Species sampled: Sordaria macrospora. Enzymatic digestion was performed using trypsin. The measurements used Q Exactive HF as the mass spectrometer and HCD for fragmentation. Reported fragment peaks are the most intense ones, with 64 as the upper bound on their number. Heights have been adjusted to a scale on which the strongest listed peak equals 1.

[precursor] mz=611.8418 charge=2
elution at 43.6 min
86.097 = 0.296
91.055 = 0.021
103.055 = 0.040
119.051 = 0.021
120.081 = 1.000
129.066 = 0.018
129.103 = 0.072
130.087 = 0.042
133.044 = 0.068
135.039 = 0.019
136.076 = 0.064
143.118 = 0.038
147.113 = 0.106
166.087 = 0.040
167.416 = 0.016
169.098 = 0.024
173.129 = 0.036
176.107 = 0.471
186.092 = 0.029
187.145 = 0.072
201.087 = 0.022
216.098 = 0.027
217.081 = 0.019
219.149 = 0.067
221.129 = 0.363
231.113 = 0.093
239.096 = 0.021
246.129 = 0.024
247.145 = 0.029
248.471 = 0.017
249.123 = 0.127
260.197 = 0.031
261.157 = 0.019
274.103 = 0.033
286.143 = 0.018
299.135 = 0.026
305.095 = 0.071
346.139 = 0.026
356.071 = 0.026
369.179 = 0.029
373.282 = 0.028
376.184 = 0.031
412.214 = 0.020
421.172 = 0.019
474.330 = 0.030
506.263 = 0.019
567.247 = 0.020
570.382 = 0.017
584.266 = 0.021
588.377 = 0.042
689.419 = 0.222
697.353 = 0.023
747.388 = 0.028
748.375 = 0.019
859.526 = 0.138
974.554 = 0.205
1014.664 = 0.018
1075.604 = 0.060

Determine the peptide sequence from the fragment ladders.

The precursor m/z of 611.8418 at charge 2+ translates to a neutral mass of 1221.669 Da.

y series read C-terminus first; origin at water plus a proton (19.018):
y1 147.113: +128.095 = K
y2 260.197: +113.084 = L/I
y3 373.282: +113.085 = L/I
y4 474.330: +101.048 = T
y5 588.377: +114.047 = N
y6 689.419: +101.042 = T
y8 859.526: +170.107 = maybe A + V, or G + L/I; order not shown
y9 974.554: +115.028 = D
y10 1075.604: +101.050 = T
From the last y ion to the intact peptide (MH+): 147.07 = F

b-ion ladder, read starting at the N-terminus, from a single proton (1.007):
b2 249.123: +248.116 = maybe F + T; order not shown
b4 421.172: +172.049 = maybe D + G; order not shown

Given the precursor mass, the b ion at 421.172 and the y ion at 859.526 break bonds that are 57.01 apart: G
Given the precursor mass, the b ion at 421.172 and the y ion at 689.419 break bonds that are 113.09 apart: L/I

FTDGITNTLLK matches; calculated mass 1221.661 Da. These steps cannot tell L from I.

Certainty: 0.99
Identified fragments:
120.081: Imm-F
221.129: a2
86.097: Imm-L/I
689.419: y6
974.554: y9
859.526: y8
249.123: b2
147.113: y1
231.113: b2-H2O
129.103: y1-H2O
1075.604: y10
130.087: y1-NH3
588.377: y5
274.103: int TDG
260.197: y2
474.330: y4
373.282: y3
216.098: int TN
346.139: b3-H2O
421.172: b4
217.081: int TD